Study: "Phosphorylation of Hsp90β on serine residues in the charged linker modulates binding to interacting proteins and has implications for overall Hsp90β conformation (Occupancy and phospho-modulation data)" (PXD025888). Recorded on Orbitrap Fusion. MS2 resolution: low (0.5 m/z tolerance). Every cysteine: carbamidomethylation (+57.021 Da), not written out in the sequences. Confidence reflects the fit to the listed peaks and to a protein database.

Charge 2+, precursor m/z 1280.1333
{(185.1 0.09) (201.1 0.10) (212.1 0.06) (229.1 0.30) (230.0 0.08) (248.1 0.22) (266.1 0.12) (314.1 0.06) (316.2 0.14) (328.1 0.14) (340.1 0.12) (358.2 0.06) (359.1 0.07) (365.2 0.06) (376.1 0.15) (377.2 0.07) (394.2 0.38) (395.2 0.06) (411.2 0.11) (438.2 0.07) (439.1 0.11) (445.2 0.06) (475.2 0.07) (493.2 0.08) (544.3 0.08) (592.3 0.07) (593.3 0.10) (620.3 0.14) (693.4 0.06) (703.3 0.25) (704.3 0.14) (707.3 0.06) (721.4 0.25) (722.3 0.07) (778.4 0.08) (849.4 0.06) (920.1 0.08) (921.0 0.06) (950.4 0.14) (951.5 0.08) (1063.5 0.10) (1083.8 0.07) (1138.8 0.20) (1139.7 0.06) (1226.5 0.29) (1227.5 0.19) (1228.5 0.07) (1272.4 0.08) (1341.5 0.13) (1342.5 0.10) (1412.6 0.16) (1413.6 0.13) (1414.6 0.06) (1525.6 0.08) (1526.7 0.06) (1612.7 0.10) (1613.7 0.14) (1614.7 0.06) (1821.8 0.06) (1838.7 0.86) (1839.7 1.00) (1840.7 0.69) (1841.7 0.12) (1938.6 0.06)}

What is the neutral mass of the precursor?
2558.252 Da, calculated as (m/z − 1.00728) × 2.

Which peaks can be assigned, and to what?
185.1 y1 +R(+10.01), 316.2 y2 +M, 445.2 y3 +E, 544.3 y4 +V, 707.3 y5 +Y, 778.4 y6 +A, 849.4 y7 +A, 950.4 y8 +T, 1063.5 y9 +I, 1226.5 y10 +Y, 1341.5 y11 +D, 1412.6 y12 +A, 1525.6 y13 +L, 1612.7 y14 +S, 1838.7 y16 +PE, 920.1 y16++, 266.1 b2 +EK(+8.01), 394.2 b3 +Q, 721.4 b6 +PMV, 1821.8 y16-NH3, 248.1 b2-H2O, 376.1 b3-H2O, 703.3 b6-H2O, 693.4 a6, 395.2 b3 isotope, 722.3 b6 isotope, 951.5 y8 isotope, 1227.5 y10 isotope, 1342.5 y11 isotope, 1413.6 y12 isotope, 1526.7 y13 isotope, 1839.7 y16 isotope

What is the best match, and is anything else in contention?
EK(+8.01)QPMVPESLADYITAAYVEMR(+10.01) [0.99]

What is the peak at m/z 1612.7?
The signal at m/z 1612.7 corresponds to y14, namely the last 14 residues (SLADYITAAYVEMR), charge 1+.

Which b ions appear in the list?
b2, b3 and b6.

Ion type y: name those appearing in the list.
y1, y2, y3, y4, y5, y6, y7, y8, y9, y10, y11, y12, y13, y14 and y16.

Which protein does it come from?
DNA replication licensing factor MCM7 (MCM7, P33993), residues 568 to 589.